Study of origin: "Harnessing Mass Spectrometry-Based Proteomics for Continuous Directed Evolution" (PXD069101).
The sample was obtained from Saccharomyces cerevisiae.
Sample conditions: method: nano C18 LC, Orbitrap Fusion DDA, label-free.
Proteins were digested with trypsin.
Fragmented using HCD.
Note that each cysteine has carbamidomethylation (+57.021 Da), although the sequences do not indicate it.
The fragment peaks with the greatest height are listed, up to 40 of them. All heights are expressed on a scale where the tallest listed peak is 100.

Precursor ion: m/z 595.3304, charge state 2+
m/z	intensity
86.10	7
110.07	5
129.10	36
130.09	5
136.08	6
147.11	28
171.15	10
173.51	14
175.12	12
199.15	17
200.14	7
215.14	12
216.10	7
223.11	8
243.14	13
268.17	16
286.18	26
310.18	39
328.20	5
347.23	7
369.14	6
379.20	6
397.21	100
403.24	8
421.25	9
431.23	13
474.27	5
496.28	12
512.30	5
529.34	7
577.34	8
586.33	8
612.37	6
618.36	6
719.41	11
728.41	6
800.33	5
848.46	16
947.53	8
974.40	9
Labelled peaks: 147.11 -> y1, 618.36 -> y5, 719.41 -> y6, 848.46 -> y7, 947.53 -> y8, 474.27 -> y8++, 243.14 -> b2, 129.10 -> y1-H2O, 130.09 -> y1-NH3, 215.14 -> a2, 586.33 -> p-H2O++, 86.10 -> imm(L/I)
Match: ELVETSEVRK (very strong)
Chemical formula: C50H88N14O19
Share of listed intensity explained: 29%
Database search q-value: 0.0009
Source protein: Fatty acid synthase subunit alpha (FAS2, P19097)
Protein's organism: Saccharomyces cerevisiae
Observed mass: 1188.646 Da
Residues the ladder does not order: E1-L2, S6-R9